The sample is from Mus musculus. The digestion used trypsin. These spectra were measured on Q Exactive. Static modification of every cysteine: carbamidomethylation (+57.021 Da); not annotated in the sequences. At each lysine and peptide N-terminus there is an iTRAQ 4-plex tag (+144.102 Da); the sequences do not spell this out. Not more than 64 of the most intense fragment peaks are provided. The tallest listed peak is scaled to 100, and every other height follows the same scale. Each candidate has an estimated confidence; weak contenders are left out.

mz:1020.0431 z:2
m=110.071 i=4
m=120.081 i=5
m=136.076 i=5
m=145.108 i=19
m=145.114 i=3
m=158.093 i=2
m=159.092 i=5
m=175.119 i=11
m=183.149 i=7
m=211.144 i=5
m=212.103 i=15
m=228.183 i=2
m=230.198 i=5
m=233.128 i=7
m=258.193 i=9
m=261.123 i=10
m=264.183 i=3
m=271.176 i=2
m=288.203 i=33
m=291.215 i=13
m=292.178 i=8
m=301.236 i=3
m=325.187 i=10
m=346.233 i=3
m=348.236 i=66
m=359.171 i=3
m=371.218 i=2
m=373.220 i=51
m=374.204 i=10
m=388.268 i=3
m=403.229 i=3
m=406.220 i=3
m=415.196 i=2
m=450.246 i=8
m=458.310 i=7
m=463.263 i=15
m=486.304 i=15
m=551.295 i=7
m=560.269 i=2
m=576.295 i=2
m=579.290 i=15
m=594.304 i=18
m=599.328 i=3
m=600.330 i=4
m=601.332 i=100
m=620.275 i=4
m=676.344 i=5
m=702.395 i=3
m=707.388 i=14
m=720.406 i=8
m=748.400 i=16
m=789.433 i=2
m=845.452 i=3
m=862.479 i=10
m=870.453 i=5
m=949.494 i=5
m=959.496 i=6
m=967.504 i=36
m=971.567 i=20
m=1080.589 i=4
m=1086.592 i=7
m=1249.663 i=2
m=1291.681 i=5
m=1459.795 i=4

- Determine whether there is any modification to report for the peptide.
  No, nothing to report.

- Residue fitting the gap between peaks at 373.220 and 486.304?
  Spacing 113.084 -> leucine or isoleucine (L/I), residue mass 113.084.

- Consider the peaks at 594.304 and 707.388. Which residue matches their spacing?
  Observed 113.084, residue mass 113.084, matched to leucine or isoleucine (L/I).

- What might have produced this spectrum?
  LDLDFPNLPYLMDGK
Assignment confidence: very high, 99%

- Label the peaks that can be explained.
  120.081 imm F, 136.076 imm Y, 145.108 cleaved tag, 183.149 LP-CO internal, 211.144 LP internal, 212.103 PN internal, 230.198 a1, 233.128 PY-CO internal, 258.193 b1, 261.123 PY internal, 291.215 y1, 325.187 PNL internal, 348.236 y2, 359.171 FPN internal, 373.220 b2, 458.310 a3, 463.263 y3, 486.304 b3, 576.295 y4-H2O, 594.304 y4, 601.332 b4, 620.275 PYLMD internal, 707.388 y5, 720.406 a5, 748.400 b5, 845.452 b6, 870.453 y6, 949.494 y7-H2O, 959.496 b7, 967.504 y7, 1080.589 y8, 1291.681 y10